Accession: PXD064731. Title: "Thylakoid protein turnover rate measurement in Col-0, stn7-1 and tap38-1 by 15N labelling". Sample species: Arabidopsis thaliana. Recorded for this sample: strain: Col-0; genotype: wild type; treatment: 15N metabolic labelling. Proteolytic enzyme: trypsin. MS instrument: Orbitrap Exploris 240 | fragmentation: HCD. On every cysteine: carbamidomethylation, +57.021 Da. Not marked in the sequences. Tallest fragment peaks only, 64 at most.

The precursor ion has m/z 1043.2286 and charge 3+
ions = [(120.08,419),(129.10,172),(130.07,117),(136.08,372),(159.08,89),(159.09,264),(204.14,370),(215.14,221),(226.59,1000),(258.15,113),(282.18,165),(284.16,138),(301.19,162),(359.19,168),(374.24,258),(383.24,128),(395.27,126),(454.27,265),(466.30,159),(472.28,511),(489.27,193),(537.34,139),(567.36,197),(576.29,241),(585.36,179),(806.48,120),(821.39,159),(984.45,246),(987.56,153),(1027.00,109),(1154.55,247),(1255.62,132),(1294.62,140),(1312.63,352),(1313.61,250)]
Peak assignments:
- 129.10: y1-H2O+
- 136.08: immonium Y
- 159.08: internal-AS
- 204.14: y2+
- 215.14: b2+
- 282.18: internal-AIP
- 284.16: b3-H2O+
- 359.19: internal-TSVA
- 374.24: y4+
- 383.24: b4-H2O+
- 395.27: internal-AIPI
- 454.27: b5-H2O+
- 466.30: internal-PIALA
- 472.28: b5+
- 489.27: y5+
- 537.34: internal-PIALAA
- 567.36: b6-H2O+
- 576.29: y6+
- 585.36: b6+
- 821.39: y8+
- 984.45: y9+
- 1154.55: y11+
- 1255.62: y12+
- 1294.62: y13-H2O+
- 1312.63: y13+
Leading candidate: ITSVAIPIALAASSLYMIGTGIYNMSN[Deamidated]GIGK (90%)
Modified residues: deamidation on N27
Precursor error: +9.4 ppm
Share of listed intensity explained: 66%
Backbone bonds with an ion: 12 of 30
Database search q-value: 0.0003
Precursor neutral mass: 3126.664 Da
Order not fixed by the main ion series: I1-T2, S3-A5, P7-I18, G21-I22, N24-M25, G28-I29, G30-K31